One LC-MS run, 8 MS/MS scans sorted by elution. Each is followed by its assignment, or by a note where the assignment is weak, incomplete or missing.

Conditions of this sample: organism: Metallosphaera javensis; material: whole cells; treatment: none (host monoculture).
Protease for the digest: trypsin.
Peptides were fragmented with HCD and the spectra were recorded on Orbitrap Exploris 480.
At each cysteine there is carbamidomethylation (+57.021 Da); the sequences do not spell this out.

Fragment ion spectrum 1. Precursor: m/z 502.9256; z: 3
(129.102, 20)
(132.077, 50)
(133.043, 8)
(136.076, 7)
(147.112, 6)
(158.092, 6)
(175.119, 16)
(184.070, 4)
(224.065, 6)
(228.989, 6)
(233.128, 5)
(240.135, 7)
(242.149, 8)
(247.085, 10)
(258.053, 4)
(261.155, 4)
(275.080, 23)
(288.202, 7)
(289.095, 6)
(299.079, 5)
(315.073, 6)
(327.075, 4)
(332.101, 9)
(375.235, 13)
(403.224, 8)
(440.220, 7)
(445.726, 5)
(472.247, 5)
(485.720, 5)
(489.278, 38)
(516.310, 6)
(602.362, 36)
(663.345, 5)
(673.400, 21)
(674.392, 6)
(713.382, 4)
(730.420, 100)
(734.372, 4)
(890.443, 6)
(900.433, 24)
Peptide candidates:
1. EKPSPYAAM[Oxidation]LAANK [0.90]
Mass error: +0.1 ppm | Intensity explained: 13%
Fragment assignments: 147.11 -> y1, 261.16 -> y2, 403.22 -> y4, 516.31 -> y5, 663.35 -> y6, 734.37 -> y7, 129.10 -> y1-18, 240.14 -> b2-18, 136.08 -> imm. Y

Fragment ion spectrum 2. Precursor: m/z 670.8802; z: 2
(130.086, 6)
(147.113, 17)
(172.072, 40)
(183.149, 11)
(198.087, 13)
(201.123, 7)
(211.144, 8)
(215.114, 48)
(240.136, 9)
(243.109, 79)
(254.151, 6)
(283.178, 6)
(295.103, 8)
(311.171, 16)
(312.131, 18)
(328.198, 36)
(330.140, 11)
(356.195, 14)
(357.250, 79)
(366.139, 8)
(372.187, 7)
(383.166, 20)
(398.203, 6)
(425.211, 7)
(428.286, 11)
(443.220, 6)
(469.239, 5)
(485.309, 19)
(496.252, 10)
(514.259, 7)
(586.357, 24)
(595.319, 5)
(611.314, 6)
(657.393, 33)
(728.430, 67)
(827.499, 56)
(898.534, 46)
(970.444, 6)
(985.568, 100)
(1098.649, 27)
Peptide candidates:
1. GGGALSAVAATGAPIK [0.99]
Mass error: -0.1 ppm | Intensity explained: 84%
Fragment assignments: 147.11 -> y1, 357.25 -> y3, 428.29 -> y4, 485.31 -> y5, 586.36 -> y6, 657.39 -> y7, 728.43 -> y8, 827.50 -> y9, 898.53 -> y10, 985.57 -> y11, 1098.65 -> y12, 172.07 -> b3, 243.11 -> b4, 356.20 -> b5, 443.22 -> b6, 514.26 -> b7, 130.09 -> y1-17, 425.21 -> b6-18, 496.25 -> b7-18, 595.32 -> b8-18, 215.11 -> a4, 328.20 -> a5, 183.15 -> int. PI-28, 201.12 -> int. LS, 211.14 -> int. PI

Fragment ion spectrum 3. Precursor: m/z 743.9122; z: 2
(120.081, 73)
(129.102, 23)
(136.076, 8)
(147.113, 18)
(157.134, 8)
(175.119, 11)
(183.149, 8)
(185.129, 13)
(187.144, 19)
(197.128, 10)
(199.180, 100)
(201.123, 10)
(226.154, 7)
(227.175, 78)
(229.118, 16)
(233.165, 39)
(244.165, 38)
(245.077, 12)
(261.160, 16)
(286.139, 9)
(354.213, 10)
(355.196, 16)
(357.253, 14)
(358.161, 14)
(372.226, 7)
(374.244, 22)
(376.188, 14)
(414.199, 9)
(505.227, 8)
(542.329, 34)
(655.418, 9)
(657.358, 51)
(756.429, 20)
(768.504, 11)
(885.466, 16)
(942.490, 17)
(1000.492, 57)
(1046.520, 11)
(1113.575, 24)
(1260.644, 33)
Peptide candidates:
1. LIFLDEVDGIQPK [0.99]
Mass error: +1.3 ppm | Intensity explained: 85%
Fragment assignments: 147.11 -> y1, 244.17 -> y2, 372.23 -> y3, 542.33 -> y5, 657.36 -> y6, 756.43 -> y7, 885.47 -> y8, 1000.49 -> y9, 1113.58 -> y10, 1260.64 -> y11, 227.18 -> b2, 374.24 -> b3, 129.10 -> y1-18, 226.15 -> y2-18, 354.21 -> y3-18, 355.20 -> y3-17, 199.18 -> a2, 201.12 -> int. LD-28, 229.12 -> int. LD, 233.17 -> int. IF-28, 245.08 -> int. DE, 261.16 -> int. IF, 286.14 -> int. DGI, 358.16 -> int. LDE, 376.19 -> int. FLD, 414.20 -> int. DGIQ, 505.23 -> int. FLDE, 120.08 -> imm. F

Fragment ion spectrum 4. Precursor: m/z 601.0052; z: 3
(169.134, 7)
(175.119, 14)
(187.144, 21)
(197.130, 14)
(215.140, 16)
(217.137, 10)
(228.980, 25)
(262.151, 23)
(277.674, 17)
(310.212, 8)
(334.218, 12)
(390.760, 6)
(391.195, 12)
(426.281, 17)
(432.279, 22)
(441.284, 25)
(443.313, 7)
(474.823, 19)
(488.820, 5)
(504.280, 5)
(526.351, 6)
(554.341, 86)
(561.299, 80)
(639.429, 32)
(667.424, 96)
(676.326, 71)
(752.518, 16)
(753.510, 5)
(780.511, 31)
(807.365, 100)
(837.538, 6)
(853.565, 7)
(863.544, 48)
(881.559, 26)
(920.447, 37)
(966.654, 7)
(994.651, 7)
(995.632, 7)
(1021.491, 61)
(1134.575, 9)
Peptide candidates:
1. RVVAQLLTLMDGLESR [0.99]
Mass error: +0.6 ppm | Intensity explained: 90%
Fragment assignments: 175.12 -> y1, 262.15 -> y2, 391.20 -> y3, 504.28 -> y4, 561.30 -> y5, 676.33 -> y6, 807.37 -> y7, 920.45 -> y8, 1021.49 -> y9, 1134.58 -> y10, 426.28 -> b4, 554.34 -> b5, 277.67 -> b5(2+), 667.42 -> b6, 334.22 -> b6(2+), 780.51 -> b7, 390.76 -> b7(2+), 881.56 -> b8, 441.28 -> b8(2+), 994.65 -> b9, 863.54 -> b8-18, 432.28 -> b8-18(2+), 488.82 -> b9-18(2+), 639.43 -> a6, 752.52 -> a7, 853.57 -> a8, 187.14 -> int. LT-28, 197.13 -> int. LT-18, 215.14 -> int. LT

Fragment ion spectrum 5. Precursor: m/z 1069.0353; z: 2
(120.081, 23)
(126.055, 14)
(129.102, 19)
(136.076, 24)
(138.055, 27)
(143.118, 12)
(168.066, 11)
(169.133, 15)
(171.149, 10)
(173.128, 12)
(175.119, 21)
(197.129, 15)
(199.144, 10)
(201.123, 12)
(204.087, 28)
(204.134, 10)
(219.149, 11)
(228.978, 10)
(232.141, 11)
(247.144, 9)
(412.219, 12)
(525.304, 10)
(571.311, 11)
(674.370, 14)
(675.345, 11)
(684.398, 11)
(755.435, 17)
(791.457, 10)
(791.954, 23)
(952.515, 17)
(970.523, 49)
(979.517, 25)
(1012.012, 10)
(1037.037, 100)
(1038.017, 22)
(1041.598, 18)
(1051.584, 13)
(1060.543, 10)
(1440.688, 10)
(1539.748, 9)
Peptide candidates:
1. QTAPTVVFFDEIDSIAPMR [0.60]
Fragment assignments: 175.12 -> y1, 674.37 -> y6, 1440.69 -> y12, 1539.75 -> y13, 120.08 -> imm. F

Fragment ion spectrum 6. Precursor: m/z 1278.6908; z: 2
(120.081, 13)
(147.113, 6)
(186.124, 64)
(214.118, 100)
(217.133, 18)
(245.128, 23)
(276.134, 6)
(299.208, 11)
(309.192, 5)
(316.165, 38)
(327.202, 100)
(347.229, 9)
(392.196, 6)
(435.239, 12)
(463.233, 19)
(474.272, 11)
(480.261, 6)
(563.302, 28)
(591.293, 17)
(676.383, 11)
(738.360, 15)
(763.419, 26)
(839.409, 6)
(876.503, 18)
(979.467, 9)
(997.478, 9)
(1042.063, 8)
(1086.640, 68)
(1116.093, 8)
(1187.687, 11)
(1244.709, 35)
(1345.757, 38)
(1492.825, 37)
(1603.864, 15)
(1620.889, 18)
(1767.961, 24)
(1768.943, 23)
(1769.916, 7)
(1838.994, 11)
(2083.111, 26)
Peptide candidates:
1. NVLFPFAFQFTGTPILSISESIK [0.99]
Mass error: -0.2 ppm | Intensity explained: 91%
Fragment assignments: 147.11 -> y1, 347.23 -> y3, 563.30 -> y5, 676.38 -> y6, 763.42 -> y7, 876.50 -> y8, 1086.64 -> y10, 1187.69 -> y11, 1244.71 -> y12, 1345.76 -> y13, 1492.83 -> y14, 1620.89 -> y15, 1767.96 -> y16, 1838.99 -> y17, 2083.11 -> y19, 1042.06 -> y19(2+), 214.12 -> b2, 327.20 -> b3, 474.27 -> b4, 1603.86 -> y15-17, 309.19 -> b3-18, 186.12 -> a2, 299.21 -> a3, 217.13 -> int. FP-28, 245.13 -> int. FP, 276.13 -> int. FQ, 316.17 -> int. PFA, 392.20 -> int. FPF, 463.23 -> int. FPFA, 591.29 -> int. PFAFQ, 738.36 -> int. PFAFQF, 120.08 -> imm. F

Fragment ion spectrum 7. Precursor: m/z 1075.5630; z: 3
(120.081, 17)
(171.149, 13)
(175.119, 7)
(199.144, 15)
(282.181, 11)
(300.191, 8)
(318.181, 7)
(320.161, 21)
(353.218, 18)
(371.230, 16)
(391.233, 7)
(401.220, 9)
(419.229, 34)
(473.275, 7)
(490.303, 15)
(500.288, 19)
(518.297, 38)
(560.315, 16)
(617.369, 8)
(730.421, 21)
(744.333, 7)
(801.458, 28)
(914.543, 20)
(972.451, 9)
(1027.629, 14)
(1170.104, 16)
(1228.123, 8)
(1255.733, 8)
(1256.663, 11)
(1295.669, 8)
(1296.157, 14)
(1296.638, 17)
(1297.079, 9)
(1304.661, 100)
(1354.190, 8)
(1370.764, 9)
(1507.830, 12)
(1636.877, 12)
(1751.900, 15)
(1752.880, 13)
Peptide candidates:
1. VVTAFVPGDGGVNFIDEHDEVIIAGIGGTLGR [0.99]
Mass error: +4.9 ppm | Intensity explained: 83%
Fragment assignments: 175.12 -> y1, 560.32 -> y6, 730.42 -> y8, 801.46 -> y9, 914.54 -> y10, 1027.63 -> y11, 1255.73 -> y13, 1370.76 -> y14, 1507.83 -> y15, 1636.88 -> y16, 1751.90 -> y17, 1170.10 -> y23(2+), 1304.66 -> y26(2+), 1354.19 -> y27(2+), 199.14 -> b2, 300.19 -> b3, 371.23 -> b4, 518.30 -> b5, 617.37 -> b6, 282.18 -> b3-18, 353.22 -> b4-18, 500.29 -> b5-18, 171.15 -> a2, 490.30 -> a5, 318.18 -> int. AFV, 320.16 -> int. TAF, 401.22 -> int. FVPG, 419.23 -> int. VTAF, 120.08 -> imm. F

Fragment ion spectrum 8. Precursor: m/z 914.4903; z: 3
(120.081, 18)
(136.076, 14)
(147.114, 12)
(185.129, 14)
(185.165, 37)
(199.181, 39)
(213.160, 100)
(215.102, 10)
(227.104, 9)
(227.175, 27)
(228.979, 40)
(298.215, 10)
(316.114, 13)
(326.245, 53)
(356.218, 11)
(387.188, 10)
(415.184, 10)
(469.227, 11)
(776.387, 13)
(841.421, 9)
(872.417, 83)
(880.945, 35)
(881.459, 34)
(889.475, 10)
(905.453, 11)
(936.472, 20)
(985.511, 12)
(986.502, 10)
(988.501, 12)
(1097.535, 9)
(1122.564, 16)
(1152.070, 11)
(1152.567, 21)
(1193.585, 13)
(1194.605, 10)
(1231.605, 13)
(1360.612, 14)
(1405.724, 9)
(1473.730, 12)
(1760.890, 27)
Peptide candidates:
1. LVLIAEDVQPEEIVAHLPPLCEEK [0.90]
Mass error: +4.9 ppm | Intensity explained: 72%
Fragment assignments: 147.11 -> y1, 872.42 -> y7, 985.51 -> y8, 1122.56 -> y9, 1193.59 -> y10, 1405.72 -> y12, 1760.89 -> y15, 880.95 -> y15(2+), 1152.07 -> y20(2+), 213.16 -> b2, 326.25 -> b3, 387.19 -> y3-18, 936.47 -> y16-17(2+), 185.17 -> a2, 185.13 -> int. IA, 199.18 -> int. LI-28, 215.10 -> int. DV, 227.10 -> int. PE, 227.18 -> int. LI, 298.22 -> int. LIA, 316.11 -> int. AED, 415.18 -> int. AEDV, 469.23 -> int. PEEI, 1152.57 -> y20(2+)+i